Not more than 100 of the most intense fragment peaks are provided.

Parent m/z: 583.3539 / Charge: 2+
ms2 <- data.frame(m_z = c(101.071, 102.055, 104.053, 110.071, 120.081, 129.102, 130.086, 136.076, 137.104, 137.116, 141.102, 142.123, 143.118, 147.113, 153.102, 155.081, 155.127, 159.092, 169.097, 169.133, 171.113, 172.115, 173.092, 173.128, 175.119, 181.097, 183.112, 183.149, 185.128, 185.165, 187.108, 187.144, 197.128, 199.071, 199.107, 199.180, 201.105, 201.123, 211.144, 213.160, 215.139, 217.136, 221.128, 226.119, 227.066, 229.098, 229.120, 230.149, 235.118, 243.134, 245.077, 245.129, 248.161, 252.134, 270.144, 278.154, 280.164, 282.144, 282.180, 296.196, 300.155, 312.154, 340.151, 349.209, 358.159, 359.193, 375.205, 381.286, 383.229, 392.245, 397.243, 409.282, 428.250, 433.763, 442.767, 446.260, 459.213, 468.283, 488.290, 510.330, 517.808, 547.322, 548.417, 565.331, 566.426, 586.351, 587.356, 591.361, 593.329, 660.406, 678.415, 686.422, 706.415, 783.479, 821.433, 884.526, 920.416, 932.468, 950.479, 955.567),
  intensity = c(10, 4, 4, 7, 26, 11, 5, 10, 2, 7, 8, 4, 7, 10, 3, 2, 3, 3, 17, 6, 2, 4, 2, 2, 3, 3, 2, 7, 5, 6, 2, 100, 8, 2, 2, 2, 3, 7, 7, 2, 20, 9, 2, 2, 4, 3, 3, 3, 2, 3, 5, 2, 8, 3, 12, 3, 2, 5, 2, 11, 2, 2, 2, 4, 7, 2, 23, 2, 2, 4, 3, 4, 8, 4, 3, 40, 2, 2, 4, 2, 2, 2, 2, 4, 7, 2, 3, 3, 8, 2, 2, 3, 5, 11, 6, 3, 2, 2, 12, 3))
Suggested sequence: IPATPVVIPMK (0.99)
Modified residues: none; Chemical formula: C55H96N12O13S; Calculated monoisotopic mass: 1164.6941 Da; Explained intensity: 19%; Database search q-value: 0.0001; From protein: Mediator of DNA damage checkpoint protein 1 (MDC1, Q14676); Position in protein: 338-348; Measured neutral mass: 1164.693 Da; Order not shown by the fragments: I1-P2
What each peak is: y1 (147.113); y2 (278.154); y3 (375.205); y4 (488.290); y5 (587.356); y6 (686.422); y7 (783.479); y7++ (392.245); y8 (884.526); y8++ (442.767); y9 (955.567); b2 (211.144); b3 (282.180); b4 (383.229); b7 (678.415); y1-H2O (129.102); y1-NH3 (130.086); y8-H2O++ (433.763); y10-H2O++ (517.808); b7-H2O (660.406); a2 (183.149); immonium M (104.053)

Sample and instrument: This sample is of Homo sapiens origin. Experimental condition: strain: HEK293T; material: nuclear extract pull-down; extract: mononucleosome pull-down, in-gel digest; bait: H2AK119ub1 mononucleosome and unmodified H2A mononucleosome mixed. Proteolysis was carried out with trypsin. The instrument in this experiment was Q Exactive; ions were fragmented by HCD.